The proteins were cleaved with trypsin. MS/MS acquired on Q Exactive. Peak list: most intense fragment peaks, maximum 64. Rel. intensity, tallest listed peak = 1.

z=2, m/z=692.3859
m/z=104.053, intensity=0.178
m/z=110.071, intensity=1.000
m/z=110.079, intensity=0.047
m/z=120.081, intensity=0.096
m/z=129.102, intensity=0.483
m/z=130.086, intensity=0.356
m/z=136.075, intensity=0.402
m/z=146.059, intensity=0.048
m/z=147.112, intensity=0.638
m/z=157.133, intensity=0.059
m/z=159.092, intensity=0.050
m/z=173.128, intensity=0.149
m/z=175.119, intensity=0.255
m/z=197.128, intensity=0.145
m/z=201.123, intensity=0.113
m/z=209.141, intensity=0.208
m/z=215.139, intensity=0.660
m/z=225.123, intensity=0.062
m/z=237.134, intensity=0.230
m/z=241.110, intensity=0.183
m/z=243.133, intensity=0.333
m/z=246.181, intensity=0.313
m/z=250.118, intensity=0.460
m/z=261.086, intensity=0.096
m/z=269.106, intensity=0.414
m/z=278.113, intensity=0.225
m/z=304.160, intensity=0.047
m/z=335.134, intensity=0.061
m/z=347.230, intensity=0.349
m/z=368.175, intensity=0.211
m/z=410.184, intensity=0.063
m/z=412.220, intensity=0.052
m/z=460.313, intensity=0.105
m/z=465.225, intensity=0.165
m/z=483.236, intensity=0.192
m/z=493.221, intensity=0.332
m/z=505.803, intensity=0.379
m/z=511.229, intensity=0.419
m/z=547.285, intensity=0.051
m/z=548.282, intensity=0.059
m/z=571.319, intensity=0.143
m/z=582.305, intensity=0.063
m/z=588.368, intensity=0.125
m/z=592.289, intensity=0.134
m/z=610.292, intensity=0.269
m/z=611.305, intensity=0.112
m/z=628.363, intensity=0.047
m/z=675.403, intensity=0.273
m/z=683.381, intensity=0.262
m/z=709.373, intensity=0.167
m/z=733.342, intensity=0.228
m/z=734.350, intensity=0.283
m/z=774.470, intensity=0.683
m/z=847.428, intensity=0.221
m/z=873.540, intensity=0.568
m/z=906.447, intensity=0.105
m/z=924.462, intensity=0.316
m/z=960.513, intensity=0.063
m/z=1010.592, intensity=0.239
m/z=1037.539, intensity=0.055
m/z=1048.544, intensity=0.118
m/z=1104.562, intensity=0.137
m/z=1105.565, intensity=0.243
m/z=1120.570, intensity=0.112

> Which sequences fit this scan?
#1 EIMHVVSGALTVK [99%]

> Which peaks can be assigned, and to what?
  104.053 Imm-M
  110.071 Imm-H
  129.102 y1-H2O+
  130.086 y1-NH3+
  147.112 y1+
  173.128 internal TV-CO
  201.123 internal TV
  209.141 internal HV-CO
  215.139 a2+
  225.123 b2-H2O+
  237.134 internal HV
  241.110 internal MH-CO
  243.133 b2+
  246.181 y2+
  269.106 internal MH
  347.230 y3+
  368.175 internal MHV
  460.313 y4+
  483.236 a4+
  493.221 b4-H2O+
  505.803 y10++
  511.229 b4+
  571.319 y11++
  582.305 a5+
  588.368 y6+
  592.289 b5-H2O+
  610.292 b5+
  675.403 y7+
  683.381 p-H2O++
  709.373 b6+
  774.470 y8+
  873.540 y9+
  906.447 b9-H2O+
  924.462 b9+
  1010.592 y10+
  1037.539 b10+
  1120.570 b11-H2O+

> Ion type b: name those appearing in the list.
b2, b4, b5, b6, b9 and b10.

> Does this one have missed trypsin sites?
Missed cleavages: none.

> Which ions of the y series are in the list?
y1, y2, y3, y4, y6, y7, y8, y9, y10 and y11.